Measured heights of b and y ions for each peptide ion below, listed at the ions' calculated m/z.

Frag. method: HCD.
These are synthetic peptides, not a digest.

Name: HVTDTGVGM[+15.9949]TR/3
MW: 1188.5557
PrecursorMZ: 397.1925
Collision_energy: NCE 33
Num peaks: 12
175.119 205 y1
212.105 26 y3++
237.135 512 b2
276.167 115 y2
338.182 141 b3
423.202 77 y3
453.209 256 b4
480.223 999 y4
554.257 38 b5
579.292 128 y5
611.278 435 b6
636.313 51 y6

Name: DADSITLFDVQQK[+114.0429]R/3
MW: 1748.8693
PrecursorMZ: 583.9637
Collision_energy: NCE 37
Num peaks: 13
175.119 320 y1
187.071 759 b2
302.098 210 b3
389.130 130 b4
417.257 210 y2
517.773 130 y7++
545.315 320 y3
673.374 719 y4
772.442 519 y5
887.469 919 y6
1034.538 999 y7
1147.622 220 y8
1248.670 280 y9

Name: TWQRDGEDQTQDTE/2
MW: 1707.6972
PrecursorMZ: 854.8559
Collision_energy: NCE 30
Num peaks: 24
148.060 380 y1
249.108 669 y2
288.134 589 b2
364.135 110 y3
416.193 80 b3
492.194 240 y4
494.710 80 b8++
558.739 130 b9++
572.294 230 b4
593.241 150 y5
609.263 230 b10++
673.292 120 b11++
687.321 270 b5
730.805 240 b12++
744.342 90 b6
781.329 180 b13++
873.385 490 b7
988.412 999 b8
1116.470 859 b9
1217.518 699 b10
1293.519 170 y11
1345.577 420 b11
1421.578 180 y12
1460.604 340 b12

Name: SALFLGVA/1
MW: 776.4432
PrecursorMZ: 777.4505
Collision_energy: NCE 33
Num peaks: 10
159.076 120 b2
189.123 80 y2
246.145 40 y3
272.160 999 b3
359.229 80 y4
419.229 500 b4
506.297 30 y5
532.313 100 b5
589.334 150 b6
688.403 30 b7

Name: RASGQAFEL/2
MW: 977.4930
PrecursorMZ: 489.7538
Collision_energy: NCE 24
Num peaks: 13
132.102 320 y1
228.146 10 b2
250.632 20 b5++
261.145 170 y2
286.151 160 b6++
359.685 230 b7++
408.213 60 y3
424.206 190 b8++
479.250 20 y4
500.258 200 b5
571.295 939 b6
718.363 999 b7
847.406 799 b8

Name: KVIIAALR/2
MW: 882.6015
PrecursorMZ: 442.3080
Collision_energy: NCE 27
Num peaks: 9
175.119 40 y1
228.171 100 b2
341.255 70 b3
359.240 40 y3
430.277 210 y4
454.339 30 b4
543.361 350 y5
656.445 999 y6
755.514 440 y7